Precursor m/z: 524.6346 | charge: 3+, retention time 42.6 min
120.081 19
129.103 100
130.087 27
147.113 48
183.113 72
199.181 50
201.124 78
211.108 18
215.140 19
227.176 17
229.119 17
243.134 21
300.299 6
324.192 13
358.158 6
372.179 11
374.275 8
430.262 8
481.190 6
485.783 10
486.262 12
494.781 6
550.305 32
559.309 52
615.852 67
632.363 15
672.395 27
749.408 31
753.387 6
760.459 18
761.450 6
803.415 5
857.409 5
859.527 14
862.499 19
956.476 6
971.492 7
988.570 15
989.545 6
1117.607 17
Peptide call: EVIIEEVKEEVKK (confidence 99%)
Modified residues: none
Elemental formula: C70H122N16O24
Calculated mass: 1570.8818 Da
Precursor mass error: +0.1 ppm
Bond coverage: 9 of 12
Stretches of unproven order: E1-V2, V11-K12
Ion assignments: y_1 at 147.113, y_3 at 374.275, y_5 at 632.363, y_6 at 760.459, y_7 at 859.527, y_8 at 988.570, y_9 at 1117.607, y_9++ at 559.309, y_10++ at 615.852, y_11++ at 672.395, b_2 at 229.119, y_1-H2O at 129.103, y_1-NH3 at 130.087, y_8-H2O++ at 485.783, y_9-H2O++ at 550.305, b_2-H2O at 211.108, b_3-H2O at 324.192, a_2 at 201.124, II-CO internal at 199.181, IE-CO internal at 215.140, II internal at 227.176, IE internal at 243.134, IEE internal at 372.179

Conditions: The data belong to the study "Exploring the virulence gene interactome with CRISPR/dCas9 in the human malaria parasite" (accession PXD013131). The sample comes from Plasmodium falciparum 3D7. Recorded for this sample: strain: 3D7. Cleaved with trypsin. Spectra from Q Exactive HF-X, fragmentation method HCD.